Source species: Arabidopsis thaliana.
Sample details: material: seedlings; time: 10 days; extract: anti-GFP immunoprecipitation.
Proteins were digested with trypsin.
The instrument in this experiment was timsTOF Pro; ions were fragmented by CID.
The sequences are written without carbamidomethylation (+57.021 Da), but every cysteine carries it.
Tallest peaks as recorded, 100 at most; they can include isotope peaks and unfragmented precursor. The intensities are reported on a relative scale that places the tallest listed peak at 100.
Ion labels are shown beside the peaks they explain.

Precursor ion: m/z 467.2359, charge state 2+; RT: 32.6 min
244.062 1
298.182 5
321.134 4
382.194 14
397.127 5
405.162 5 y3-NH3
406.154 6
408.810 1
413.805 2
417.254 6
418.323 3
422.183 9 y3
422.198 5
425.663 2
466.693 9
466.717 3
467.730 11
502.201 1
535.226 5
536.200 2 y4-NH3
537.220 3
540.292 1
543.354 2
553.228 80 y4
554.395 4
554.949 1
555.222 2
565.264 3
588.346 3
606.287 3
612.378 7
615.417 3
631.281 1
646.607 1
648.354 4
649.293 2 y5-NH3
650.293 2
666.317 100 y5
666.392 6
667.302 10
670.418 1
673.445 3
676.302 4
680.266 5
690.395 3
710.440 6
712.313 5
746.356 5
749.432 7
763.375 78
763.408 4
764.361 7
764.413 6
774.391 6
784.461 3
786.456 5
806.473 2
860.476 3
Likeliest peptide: GLPLMSCR
Match probability: 75%
Alternative assignments: other (25%)
Precursor neutral mass: 932.457 Da